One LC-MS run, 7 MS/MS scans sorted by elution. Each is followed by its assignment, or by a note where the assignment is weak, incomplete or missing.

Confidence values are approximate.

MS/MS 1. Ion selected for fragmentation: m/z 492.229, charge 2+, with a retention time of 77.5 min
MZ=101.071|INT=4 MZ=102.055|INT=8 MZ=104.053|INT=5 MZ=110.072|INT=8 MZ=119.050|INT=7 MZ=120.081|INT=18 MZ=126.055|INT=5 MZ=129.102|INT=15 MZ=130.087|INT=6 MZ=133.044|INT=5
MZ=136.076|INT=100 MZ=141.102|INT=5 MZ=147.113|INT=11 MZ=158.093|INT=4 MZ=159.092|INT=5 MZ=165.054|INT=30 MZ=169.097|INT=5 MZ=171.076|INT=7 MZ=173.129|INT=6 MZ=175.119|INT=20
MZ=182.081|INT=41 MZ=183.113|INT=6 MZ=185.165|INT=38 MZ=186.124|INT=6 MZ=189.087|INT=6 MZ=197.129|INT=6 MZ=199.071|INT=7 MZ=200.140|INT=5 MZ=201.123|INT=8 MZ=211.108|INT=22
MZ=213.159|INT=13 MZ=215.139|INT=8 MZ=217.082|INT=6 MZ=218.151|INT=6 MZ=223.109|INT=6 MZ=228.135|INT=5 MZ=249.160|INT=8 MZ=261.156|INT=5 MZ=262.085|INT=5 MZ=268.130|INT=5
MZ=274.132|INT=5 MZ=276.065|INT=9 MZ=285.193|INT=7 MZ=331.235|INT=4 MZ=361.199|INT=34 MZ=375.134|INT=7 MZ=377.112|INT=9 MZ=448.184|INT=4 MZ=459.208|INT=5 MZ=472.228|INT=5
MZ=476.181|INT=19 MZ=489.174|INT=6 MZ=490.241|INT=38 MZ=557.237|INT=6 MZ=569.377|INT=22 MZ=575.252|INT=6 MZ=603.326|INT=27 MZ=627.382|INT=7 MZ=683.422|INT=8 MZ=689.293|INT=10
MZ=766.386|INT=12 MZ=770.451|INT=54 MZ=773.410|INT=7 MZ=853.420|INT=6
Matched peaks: y1+ at 182.081 | b2+ at 201.123 | b4+ at 476.181 | b5+ at 575.252 | b6+ at 689.293 | b2-H2O+ at 183.113 | b5-H2O+ at 557.237 | a2+ at 173.129 | a4+ at 448.184 | int. C(cam)DV at 375.134 | int. TC(cam)D at 377.112 | int. C(cam)DVN at 489.174 | immonium C(cam) at 133.044 | immonium Y at 136.076
Proposed peptide: VTC(cam)DVNIY 0.80

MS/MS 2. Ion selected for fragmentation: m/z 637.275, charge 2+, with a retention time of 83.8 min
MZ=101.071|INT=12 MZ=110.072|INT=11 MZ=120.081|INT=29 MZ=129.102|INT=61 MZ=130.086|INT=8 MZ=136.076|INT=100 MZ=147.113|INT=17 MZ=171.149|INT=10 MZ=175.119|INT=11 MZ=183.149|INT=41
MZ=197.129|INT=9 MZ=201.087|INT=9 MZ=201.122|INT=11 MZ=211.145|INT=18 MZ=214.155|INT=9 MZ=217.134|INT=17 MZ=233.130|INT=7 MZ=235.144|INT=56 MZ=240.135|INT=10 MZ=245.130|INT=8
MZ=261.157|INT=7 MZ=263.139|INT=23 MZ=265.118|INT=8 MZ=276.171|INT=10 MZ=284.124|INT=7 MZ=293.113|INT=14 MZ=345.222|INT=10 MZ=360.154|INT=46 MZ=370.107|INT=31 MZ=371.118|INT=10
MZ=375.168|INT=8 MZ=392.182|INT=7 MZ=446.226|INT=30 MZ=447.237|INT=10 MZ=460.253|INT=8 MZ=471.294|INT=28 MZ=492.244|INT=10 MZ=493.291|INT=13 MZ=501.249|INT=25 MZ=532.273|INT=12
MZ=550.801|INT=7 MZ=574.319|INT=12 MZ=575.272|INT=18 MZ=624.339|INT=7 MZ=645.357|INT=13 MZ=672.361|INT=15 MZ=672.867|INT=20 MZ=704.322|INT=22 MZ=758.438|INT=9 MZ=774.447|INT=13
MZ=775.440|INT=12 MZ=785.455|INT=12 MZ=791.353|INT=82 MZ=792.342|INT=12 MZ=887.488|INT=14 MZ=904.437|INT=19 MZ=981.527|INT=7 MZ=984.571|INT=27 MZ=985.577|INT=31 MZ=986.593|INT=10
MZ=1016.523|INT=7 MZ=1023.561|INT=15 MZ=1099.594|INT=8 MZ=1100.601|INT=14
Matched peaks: y1+ at 175.119 | y3+ at 345.222 | y4+ at 460.253 | y6+ at 704.322 | y7+ at 791.353 | y8+ at 904.437 | y9++ at 501.249 | b3+ at 370.107 | y9-H2O++ at 492.244
Proposed peptide: C(pyrocam)EPLSEDDVAR 0.75

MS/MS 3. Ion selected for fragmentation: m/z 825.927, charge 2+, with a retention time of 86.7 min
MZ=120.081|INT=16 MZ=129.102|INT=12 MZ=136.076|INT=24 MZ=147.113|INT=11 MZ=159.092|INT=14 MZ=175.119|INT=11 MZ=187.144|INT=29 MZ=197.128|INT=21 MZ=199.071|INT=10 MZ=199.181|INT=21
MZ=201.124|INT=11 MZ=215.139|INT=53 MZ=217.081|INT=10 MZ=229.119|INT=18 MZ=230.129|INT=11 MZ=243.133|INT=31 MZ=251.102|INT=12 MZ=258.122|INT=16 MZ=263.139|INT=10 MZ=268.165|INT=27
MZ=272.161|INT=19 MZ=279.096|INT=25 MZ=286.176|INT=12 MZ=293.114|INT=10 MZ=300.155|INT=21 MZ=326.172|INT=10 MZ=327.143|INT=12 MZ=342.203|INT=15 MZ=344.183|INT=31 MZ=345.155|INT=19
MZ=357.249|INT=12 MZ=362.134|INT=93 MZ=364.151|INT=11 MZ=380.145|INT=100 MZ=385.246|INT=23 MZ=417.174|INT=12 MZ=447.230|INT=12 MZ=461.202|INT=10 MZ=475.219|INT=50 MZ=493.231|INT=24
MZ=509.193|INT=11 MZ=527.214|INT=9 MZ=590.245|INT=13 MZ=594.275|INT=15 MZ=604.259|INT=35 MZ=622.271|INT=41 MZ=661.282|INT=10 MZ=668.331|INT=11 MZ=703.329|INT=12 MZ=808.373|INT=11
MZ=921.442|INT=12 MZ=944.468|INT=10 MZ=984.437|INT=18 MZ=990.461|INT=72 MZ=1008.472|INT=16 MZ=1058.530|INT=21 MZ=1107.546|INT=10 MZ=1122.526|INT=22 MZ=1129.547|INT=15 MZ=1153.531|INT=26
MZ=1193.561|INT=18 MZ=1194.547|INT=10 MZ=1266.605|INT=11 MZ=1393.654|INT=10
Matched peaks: y1+ at 147.113 | y9+ at 990.461 | y10+ at 1153.531 | y11+ at 1266.605 | b2+ at 215.139 | b3+ at 286.176 | b4+ at 385.246 | y1-H2O+ at 129.102 | b2-H2O+ at 197.128 | b3-H2O+ at 268.165 | a2+ at 187.144 | a4+ at 357.249 | int. TAV at 272.161 | immonium F at 120.081 | immonium Y at 136.076
Proposed peptide: ITAVLYPNDNFAQGK 0.90
Termini: one end was not made by the enzyme

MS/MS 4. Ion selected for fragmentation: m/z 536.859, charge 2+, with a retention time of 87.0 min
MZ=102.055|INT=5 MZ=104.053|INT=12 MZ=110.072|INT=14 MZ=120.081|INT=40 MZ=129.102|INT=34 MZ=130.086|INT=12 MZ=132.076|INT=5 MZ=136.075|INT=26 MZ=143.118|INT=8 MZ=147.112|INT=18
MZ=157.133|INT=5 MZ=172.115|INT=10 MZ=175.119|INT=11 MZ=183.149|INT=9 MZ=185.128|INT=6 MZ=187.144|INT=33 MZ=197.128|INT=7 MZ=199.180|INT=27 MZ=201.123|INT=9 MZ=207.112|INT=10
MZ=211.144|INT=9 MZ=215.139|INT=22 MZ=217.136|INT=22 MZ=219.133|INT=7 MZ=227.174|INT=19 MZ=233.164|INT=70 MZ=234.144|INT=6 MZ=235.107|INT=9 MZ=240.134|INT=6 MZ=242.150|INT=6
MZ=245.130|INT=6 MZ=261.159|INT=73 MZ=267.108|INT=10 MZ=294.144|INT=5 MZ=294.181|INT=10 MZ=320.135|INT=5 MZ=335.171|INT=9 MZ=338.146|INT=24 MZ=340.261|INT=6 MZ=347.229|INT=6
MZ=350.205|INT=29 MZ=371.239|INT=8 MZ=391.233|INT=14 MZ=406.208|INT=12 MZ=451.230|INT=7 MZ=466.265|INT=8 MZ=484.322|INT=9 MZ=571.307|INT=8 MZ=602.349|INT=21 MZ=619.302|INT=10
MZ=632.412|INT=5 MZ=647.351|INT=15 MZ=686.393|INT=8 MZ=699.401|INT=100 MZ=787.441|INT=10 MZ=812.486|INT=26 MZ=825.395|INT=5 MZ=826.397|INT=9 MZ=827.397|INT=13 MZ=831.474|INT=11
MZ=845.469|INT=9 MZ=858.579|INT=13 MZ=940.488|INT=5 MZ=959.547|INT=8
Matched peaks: y1+ at 147.112 | y2+ at 294.181 | y3+ at 391.233 | y5+ at 632.412 | y7+ at 858.579 | b2+ at 215.139 | y1-H2O+ at 129.102 | y1-NH3+ at 130.086 | b2-H2O+ at 197.128 | a2+ at 187.144 | immonium F at 120.081
Proposed peptide: TLLLLKPFK 0.85
Termini: one end was not made by the enzyme

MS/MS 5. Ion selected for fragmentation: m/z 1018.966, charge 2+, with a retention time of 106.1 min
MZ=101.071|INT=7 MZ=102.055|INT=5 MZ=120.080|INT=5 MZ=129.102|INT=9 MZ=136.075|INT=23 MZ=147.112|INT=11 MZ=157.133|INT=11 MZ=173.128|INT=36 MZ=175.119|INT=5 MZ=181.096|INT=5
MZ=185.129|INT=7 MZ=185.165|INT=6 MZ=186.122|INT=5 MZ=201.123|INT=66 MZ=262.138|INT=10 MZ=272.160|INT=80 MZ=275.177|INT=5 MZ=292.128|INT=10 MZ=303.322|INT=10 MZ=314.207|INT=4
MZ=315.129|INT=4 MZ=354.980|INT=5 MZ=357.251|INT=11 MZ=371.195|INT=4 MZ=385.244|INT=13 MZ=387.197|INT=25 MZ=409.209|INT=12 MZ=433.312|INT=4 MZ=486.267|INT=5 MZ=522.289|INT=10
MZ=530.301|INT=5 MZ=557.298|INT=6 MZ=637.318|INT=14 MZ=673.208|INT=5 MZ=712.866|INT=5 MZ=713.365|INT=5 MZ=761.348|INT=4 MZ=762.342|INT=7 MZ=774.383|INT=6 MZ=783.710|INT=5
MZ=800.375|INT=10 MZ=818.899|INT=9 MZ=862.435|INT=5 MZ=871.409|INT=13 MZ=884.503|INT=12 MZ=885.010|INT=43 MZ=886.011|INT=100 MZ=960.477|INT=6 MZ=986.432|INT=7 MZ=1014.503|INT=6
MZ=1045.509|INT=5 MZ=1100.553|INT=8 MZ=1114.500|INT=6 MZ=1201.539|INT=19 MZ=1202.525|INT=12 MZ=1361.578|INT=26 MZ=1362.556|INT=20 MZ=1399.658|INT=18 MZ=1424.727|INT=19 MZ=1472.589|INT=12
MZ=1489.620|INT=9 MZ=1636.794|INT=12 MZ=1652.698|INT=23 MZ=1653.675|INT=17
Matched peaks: y1+ at 147.112 | y2+ at 262.138 | y3+ at 409.209 | y4+ at 522.289 | y5+ at 637.318 | y6+ at 800.375 | y7+ at 871.409 | y8+ at 986.432 | y9+ at 1114.500 | y10+ at 1201.539 | y11+ at 1361.578 | y12+ at 1489.620 | y13+ at 1652.698 | b2+ at 201.123 | b3+ at 272.160 | b4+ at 385.244 | y1-H2O+ at 129.102 | y12-NH3+ at 1472.589 | b5-H2O+ at 530.301 | a2+ at 173.128 | a4+ at 357.251 | int. AI-CO at 157.133 | int. AI at 185.129 | int. YQ at 292.128 | int. QDA at 315.129 | immonium Q at 101.071 | immonium F at 120.080 | immonium Y at 136.075
Proposed peptide: TVAIYQC(cam)SQDAYDLFDK 0.99
Termini: one end was not made by the enzyme

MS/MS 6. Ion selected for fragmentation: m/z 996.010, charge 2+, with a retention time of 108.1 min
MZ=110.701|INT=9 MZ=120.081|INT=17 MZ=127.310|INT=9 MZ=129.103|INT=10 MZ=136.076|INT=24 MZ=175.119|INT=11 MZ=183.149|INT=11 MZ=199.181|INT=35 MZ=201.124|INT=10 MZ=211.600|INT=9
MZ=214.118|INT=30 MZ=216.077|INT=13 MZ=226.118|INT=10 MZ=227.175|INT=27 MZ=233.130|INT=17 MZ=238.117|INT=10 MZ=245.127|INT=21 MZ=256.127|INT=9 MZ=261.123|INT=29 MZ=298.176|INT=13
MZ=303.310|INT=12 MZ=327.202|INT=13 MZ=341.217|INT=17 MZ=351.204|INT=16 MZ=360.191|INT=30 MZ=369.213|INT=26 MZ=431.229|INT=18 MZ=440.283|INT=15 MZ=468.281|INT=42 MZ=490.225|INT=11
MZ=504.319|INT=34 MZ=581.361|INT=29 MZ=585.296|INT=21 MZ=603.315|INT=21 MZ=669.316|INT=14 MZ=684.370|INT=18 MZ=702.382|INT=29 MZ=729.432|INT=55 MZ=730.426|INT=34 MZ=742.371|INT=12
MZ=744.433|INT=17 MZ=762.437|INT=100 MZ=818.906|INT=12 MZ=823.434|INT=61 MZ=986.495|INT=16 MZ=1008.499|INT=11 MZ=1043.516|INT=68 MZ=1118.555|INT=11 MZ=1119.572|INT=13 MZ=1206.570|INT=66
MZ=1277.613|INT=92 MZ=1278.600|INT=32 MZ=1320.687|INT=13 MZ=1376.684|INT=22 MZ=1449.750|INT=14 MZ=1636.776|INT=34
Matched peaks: y4+ at 504.319 | y6+ at 729.432 | y11+ at 1320.687 | y12+ at 1449.750 | b2+ at 214.118 | b3+ at 327.202 | b7+ at 742.371 | y1-H2O+ at 129.103 | y9-H2O+ at 1118.555 | immonium F at 120.081 | immonium Y at 136.076
Proposed peptide: VNLSQEALQ(deam)YDPQPFLK 0.45 or VNLSQEALQYDPQ(deam)PFLK 0.15

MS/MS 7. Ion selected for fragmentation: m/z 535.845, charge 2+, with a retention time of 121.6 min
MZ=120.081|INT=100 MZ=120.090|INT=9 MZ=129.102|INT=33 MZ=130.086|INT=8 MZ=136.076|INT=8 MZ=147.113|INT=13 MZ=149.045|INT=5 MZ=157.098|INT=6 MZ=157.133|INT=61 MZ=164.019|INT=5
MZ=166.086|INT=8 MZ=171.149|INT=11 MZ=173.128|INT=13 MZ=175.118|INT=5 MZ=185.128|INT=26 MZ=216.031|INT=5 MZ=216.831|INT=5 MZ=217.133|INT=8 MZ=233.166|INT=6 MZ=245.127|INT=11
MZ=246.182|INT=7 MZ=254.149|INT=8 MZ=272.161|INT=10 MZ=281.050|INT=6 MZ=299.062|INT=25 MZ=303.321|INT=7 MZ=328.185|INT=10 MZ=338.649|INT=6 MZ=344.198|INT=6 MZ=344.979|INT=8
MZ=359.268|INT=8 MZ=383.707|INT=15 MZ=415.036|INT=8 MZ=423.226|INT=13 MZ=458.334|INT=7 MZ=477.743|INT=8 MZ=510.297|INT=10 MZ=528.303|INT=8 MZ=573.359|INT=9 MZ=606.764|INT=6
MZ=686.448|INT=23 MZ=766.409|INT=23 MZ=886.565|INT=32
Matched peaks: y1+ at 147.113 | y2+ at 246.182 | y3+ at 359.268 | y4+ at 458.334 | y5+ at 573.359 | y6+ at 686.448 | y8+ at 886.565 | b2+ at 185.128 | b3+ at 272.161 | y1-H2O+ at 129.102 | y1-NH3+ at 130.086 | b3-H2O+ at 254.149 | a2+ at 157.133 | int. LDV at 328.185
Proposed peptide: ALSLLDVLVK 0.99
Termini: one end was not made by the enzyme

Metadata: Enzymatic digestion was performed using trypsin. Fragmented by HCD.